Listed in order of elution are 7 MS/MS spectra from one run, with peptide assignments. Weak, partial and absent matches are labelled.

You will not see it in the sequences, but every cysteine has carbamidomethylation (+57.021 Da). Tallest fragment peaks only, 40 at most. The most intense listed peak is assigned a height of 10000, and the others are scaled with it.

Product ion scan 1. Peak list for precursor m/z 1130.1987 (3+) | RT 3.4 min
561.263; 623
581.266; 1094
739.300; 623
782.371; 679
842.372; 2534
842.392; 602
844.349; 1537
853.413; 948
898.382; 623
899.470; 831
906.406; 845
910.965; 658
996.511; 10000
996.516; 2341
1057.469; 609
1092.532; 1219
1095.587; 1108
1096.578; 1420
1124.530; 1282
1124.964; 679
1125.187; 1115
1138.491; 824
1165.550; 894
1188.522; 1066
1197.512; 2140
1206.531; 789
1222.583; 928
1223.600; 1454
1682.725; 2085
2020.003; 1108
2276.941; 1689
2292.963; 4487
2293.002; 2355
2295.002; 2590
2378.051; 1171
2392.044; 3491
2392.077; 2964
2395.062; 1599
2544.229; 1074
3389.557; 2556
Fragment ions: 899.47 = y7, 996.52 = y8, 1095.59 = y9, 853.41 = y14++, 2020.00 = y17, 1165.55 = y19++, 1222.58 = y20++, 844.35 = b7, 1206.53 = b10, 1188.52 = b10-H2O, 2276.94 = b19-NH3, 1124.53 = precursor-NH3+++
Call: ETQNANWTNFYSNIQGFN[Deamidated]YVPGYEYVLR
Confidence in the match: 35%
Alternative assignments: ETQNANWTNFYSNIQ[Deamidated]GFNYVPGYEYVLR, probability 5%
Same sequence; the site is what is uncertain.

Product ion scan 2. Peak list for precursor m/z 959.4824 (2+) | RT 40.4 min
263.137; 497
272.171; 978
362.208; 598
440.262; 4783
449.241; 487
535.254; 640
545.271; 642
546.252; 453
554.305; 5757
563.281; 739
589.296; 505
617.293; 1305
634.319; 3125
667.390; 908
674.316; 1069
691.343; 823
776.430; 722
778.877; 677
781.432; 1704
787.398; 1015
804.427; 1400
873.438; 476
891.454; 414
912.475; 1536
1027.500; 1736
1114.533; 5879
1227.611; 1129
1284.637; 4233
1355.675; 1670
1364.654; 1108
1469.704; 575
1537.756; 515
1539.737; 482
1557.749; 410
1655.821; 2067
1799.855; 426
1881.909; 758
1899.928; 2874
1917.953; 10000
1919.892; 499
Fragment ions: 272.17 = y2, 440.26 = y4, 554.31 = y5, 667.39 = y6, 781.43 = y7, 912.48 = y8, 1027.50 = y9, 1114.53 = y10, 1227.61 = y11, 1284.64 = y12, 1355.68 = y13, 1469.70 = y14, 778.88 = y15++, 1655.82 = y16, 263.14 = b2, 362.21 = b3, 449.24 = b4, 563.28 = b5, 634.32 = b6, 691.34 = b7, 804.43 = b8, 891.45 = b9, 1364.65 = b13, 1539.74 = y15-NH3, 545.27 = b5-H2O, 546.25 = b5-NH3, 617.29 = b6-NH3, 674.32 = b7-NH3, 787.40 = b8-NH3, 873.44 = b9-H2O, 1557.75 = b15-H2O, 776.43 = a8, 1917.95 = precursor
Call: VYVSNAGLSN[Deamidated]MNINPAPR
Confidence in the match: 99%
Mods: deamidation on N10
Mass error: +4.6 ppm
Protein: Uncharacterized protein (D1632_06705, A0A3M7L999)
Taxon: Chryseobacterium nematophagum

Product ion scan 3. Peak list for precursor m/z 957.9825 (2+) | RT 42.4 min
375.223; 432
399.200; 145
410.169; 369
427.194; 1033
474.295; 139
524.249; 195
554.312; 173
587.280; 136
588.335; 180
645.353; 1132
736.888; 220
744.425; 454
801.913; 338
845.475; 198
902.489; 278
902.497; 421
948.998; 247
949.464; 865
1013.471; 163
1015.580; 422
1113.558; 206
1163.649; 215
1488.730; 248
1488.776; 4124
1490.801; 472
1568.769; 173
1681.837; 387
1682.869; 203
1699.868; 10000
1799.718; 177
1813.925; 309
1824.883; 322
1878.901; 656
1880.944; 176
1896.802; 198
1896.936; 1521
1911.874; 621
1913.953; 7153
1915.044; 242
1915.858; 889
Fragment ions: 375.22 = y3, 474.30 = y4, 588.34 = y5, 645.35 = y6, 744.43 = y7, 845.48 = y8, 902.50 = y9, 1015.58 = y10, 1488.78 = y14, 801.91 = y15++, 1699.87 = y16, 1813.93 = y17, 427.19 = b4, 524.25 = b5, 1013.47 = b9, 1681.84 = y16-H2O, 410.17 = b4-NH3, 399.20 = a4, 949.46 = precursor-NH3++, 587.28 = internal PN[Deamidated]NFL
Call: TNPNPN[Deamidated]NFLGTVGNVEVK
Confidence in the match: 50%
Alternative assignments: TNPNPNN[Deamidated]FLGTVGNVEVK, probability 40%
Same sequence; the site is what is uncertain.
Protein: Uncharacterized protein (D1632_11755, A0A3M7L6F0)
Taxon: Chryseobacterium nematophagum

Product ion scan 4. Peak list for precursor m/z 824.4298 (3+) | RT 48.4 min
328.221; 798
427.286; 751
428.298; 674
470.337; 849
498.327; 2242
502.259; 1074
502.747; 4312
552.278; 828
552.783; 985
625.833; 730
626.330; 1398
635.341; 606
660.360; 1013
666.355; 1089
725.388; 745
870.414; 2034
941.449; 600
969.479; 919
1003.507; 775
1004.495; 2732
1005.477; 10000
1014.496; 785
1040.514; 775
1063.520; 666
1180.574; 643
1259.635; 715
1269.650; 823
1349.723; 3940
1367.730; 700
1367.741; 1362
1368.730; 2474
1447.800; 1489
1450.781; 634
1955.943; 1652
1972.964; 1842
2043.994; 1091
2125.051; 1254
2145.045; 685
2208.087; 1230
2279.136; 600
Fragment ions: 1004.50 = y8, 502.75 = y8++, 552.28 = y9++, 1259.64 = y11, 1972.96 = y18, 2043.99 = y19, 328.22 = b3, 427.29 = b4, 498.33 = b5, 1367.73 = b14, 1955.94 = y18-NH3, 2125.05 = y20-H2O, 1063.52 = y20-NH3++, 1349.72 = b14-H2O, 2208.09 = b21-NH3, 552.78 = y9++ 13C, 1368.73 = b14 13C
Call: TLIVAPQTAGCVGVVPMQ[Deamidated]CLQVK as its M+1 isotope
Confidence in the match: 70%
Alternative assignments: TLIVAPQ[Deamidated]TAGCVGVVPMQ[Deamidated]CLQVK, probability 10%; TLIVAPQ[Deamidated]TAGCVGVVPMQCLQ[Deamidated]VK, probability 5%
Protein: DUF4377 domain-containing protein (D1632_09285, A0A3M7LDV6)
Taxon: Chryseobacterium nematophagum

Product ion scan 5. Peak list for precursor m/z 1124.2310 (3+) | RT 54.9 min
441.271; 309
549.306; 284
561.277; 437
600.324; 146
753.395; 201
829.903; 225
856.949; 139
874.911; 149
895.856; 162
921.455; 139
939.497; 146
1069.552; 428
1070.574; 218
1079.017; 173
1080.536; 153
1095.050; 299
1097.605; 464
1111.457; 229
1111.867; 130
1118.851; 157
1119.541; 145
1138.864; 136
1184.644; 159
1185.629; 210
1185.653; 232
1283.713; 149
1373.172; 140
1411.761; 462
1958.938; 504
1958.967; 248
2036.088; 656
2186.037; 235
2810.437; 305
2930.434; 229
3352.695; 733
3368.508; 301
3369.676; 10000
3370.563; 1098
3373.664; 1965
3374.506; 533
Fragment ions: 561.28 = y5, 1097.61 = y10, 549.31 = y10++, 1184.64 = y11, 1283.71 = y12, 1411.76 = y13, 856.95 = y16++, 1069.55 = y20++, 2930.43 = y28, 441.27 = b4, 2810.44 = b27, 1185.65 = y11 13C
Call: DVLISTGSNSCVTPNISN[Deamidated]VQVSPNLLVSNANR
Confidence in the match: 60%
Alternative assignments: DVLISTGSNSCVTPNISNVQVSPNLLVSNANR as its M+1 isotope, probability 10%; DVLISTGSN[Deamidated]SCVTPNISNVQVSPNLLVSNANR, probability 5%; DVLISTGSNSCVTPNISNVQ[Deamidated]VSPNLLVSNANR, probability 5%

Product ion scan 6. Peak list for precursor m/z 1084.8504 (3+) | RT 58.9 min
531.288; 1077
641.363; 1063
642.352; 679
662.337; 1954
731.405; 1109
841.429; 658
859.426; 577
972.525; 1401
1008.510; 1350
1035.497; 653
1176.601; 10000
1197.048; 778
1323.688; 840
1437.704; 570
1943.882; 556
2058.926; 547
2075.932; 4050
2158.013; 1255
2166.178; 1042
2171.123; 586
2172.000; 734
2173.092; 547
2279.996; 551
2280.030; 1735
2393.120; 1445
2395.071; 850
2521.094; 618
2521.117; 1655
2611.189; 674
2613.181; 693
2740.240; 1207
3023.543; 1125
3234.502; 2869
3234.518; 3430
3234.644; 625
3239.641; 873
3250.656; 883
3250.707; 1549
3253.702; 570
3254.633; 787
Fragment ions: 531.29 = y4, 731.41 = y6, 1008.51 = y8, 1176.60 = y10, 1323.69 = y11, 662.34 = y11++, 1437.70 = y12, 2280.03 = y20, 2393.12 = y21, 1197.05 = y21++, 2611.19 = y23, 641.36 = b6, 859.43 = b8, 972.53 = b9, 2075.93 = b19, 2521.12 = b23, 1943.88 = y17-NH3, 841.43 = b8-H2O, 2058.93 = b19-NH3
Call: VQTALQSMLN[Deamidated]GFYDSGTNFPANYSIDIQR as its M+1 isotope
Confidence in the match: 90%
Mods: deamidation on N10
Protein: Thiol-activated cytolysin (D1632_04110, A0A3M7LGC3)
Taxon: Chryseobacterium nematophagum

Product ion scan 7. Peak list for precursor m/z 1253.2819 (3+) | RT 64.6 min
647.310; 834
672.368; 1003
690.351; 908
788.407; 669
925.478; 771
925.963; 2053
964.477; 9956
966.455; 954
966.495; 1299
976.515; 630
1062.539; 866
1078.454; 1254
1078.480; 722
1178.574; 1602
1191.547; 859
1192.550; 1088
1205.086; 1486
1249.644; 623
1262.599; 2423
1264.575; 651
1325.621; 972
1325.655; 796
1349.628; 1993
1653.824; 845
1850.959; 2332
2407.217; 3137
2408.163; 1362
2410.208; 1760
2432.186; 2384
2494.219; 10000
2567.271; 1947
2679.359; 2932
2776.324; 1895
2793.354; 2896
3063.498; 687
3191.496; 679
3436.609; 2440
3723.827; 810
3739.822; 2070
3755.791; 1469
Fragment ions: 964.48 = y9, 1178.57 = y11, 1325.66 = y12, 1850.96 = y17, 925.96 = y17++, 1062.54 = y20++, 1205.09 = y23++, 2567.27 = y25, 1078.48 = b10, 1191.55 = b11, 1262.60 = b12, 1349.63 = b13, 2776.32 = b27-H2O, 1192.55 = b11 13C
Call: N[Deamidated]GTFEASEQILASPTSTATPVTN[Deamidated]LFDVPSTAYNGVR
Confidence in the match: 45%
Alternative assignments: NGTFEASEQ[Deamidated]ILASPTSTATPVTN[Deamidated]LFDVPSTAYNGVR, probability 20%; NGTFEASEQ[Deamidated]ILASPTSTATPVTNLFDVPSTAYNGVR as its M+1 isotope, probability 10%

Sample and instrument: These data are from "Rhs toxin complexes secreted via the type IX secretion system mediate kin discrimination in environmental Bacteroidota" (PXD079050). organism=Chryseobacterium nematophagum. Protein digestion was performed with trypsin. The instrument was timsTOF HT.